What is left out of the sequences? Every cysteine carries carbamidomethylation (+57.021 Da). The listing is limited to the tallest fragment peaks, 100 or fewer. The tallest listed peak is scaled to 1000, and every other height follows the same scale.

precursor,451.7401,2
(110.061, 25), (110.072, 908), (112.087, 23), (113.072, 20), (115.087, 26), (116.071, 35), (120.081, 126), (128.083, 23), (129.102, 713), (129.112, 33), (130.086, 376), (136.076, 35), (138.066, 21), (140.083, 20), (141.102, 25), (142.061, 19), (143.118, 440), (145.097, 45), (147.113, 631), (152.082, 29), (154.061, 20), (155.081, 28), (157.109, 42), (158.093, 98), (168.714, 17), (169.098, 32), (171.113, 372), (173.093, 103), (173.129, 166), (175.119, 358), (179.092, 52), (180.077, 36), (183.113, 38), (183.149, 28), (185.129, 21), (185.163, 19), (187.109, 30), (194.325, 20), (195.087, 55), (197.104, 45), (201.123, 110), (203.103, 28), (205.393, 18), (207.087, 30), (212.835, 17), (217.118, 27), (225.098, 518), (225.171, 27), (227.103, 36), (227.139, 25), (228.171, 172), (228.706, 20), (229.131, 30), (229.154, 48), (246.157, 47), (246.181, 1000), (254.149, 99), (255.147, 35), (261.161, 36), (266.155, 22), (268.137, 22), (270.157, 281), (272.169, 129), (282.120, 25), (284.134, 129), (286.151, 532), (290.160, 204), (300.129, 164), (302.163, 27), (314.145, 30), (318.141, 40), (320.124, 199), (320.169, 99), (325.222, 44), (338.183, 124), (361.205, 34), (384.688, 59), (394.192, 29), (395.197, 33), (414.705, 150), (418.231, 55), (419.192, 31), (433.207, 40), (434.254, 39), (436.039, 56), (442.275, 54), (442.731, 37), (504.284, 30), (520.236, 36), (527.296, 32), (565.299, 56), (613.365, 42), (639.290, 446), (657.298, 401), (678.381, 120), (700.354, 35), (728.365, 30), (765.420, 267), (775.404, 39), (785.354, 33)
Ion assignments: [(147.113, "y1 +K"), (246.181, "y2 +V"), (361.205, "y3 +D"), (418.231, "y4 +G"), (565.299, "y5 +F"), (678.381, "y6 +L"), (765.420, "y7 +S"), (225.098, "b2 +HS"), (338.183, "b3 +L"), (657.298, "b6 +FGD"), (129.102, "y1-H2O"), (130.086, "y1-NH3"), (228.171, "y2-H2O"), (229.154, "y2-NH3"), (207.087, "b2-H2O"), (320.169, "b3-H2O"), (639.290, "b6-H2O"), (197.104, "a2"), (442.731, "precursor-H2O 2+"), (173.129, "int(SL-CO)"), (183.113, "int(SL-H2O)"), (201.123, "int(SL)"), (261.161, "int(LF)"), (320.124, "int(FGD)"), (419.192, "int(FGDV)"), (433.207, "int(LFGD)"), (110.072, "immonium H"), (120.081, "immonium F")]
Proposed peptide: HSLFGDVK
Confidence: very high, 99%
Mods: none | Chemical formula: C41H63N11O12 | From protein: Melanoma-associated antigen D2 (MAGED2, Q9UNF1) | Residues whose order the peaks leave open: none

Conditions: Sample origin: Homo sapiens. Ions fragmented via HCD.